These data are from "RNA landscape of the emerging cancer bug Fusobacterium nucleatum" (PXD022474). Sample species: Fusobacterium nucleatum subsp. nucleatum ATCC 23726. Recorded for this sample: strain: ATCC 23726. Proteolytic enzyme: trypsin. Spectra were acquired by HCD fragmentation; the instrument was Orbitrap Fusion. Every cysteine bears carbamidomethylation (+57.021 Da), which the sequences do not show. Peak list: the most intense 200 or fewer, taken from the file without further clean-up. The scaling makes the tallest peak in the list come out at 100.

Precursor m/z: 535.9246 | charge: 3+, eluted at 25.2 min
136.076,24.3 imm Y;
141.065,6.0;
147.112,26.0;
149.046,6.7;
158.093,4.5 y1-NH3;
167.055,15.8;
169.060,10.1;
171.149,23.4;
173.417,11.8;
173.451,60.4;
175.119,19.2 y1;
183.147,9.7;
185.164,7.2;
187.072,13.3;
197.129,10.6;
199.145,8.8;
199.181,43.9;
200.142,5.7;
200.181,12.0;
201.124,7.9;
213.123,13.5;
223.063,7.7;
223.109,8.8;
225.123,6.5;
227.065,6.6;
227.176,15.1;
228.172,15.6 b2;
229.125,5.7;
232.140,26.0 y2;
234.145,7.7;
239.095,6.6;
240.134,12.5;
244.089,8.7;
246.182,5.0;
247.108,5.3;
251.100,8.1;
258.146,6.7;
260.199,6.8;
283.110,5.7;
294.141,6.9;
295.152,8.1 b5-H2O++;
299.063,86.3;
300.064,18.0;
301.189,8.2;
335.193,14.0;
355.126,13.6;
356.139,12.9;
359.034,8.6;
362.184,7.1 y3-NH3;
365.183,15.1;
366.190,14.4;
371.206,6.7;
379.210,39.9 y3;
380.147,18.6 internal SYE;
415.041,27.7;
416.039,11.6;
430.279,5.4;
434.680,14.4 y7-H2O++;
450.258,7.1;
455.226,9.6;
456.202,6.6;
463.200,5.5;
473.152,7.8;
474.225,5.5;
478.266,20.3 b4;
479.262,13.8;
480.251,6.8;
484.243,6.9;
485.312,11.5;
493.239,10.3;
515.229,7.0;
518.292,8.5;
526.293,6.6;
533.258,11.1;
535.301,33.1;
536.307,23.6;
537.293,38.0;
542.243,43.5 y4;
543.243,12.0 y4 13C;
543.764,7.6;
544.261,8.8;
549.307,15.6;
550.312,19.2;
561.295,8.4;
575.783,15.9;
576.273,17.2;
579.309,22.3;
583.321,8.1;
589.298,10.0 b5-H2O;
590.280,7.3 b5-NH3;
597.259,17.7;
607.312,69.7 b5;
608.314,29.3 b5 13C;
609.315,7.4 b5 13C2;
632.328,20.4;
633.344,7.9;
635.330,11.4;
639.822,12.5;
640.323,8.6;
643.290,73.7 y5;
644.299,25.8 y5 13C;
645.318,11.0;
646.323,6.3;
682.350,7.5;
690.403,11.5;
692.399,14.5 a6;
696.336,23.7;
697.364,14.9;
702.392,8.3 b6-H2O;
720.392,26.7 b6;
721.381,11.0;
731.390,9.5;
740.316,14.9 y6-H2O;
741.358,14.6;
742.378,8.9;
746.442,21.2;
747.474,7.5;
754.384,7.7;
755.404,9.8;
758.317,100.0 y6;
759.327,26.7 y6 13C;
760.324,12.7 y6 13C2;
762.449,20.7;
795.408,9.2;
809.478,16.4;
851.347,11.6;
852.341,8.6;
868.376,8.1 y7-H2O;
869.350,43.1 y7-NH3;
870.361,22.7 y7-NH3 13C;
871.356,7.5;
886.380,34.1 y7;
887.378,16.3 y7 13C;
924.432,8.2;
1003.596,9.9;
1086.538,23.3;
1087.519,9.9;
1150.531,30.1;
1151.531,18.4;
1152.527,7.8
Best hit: KVSYEIQDTM[Dioxidation]FGR - 0.90
Modified residues: dioxidation on M10; Theoretical neutral mass: 1604.7505 Da; Precursor error: +0.9 ppm; Matched intensity: 36%; Bond coverage: 10 of 12; Protein: DNA-directed RNA polymerase subunit alpha (rpoA, Q8RE44); Taxon: Fusobacterium nucleatum; Precursor neutral mass: 1604.752 Da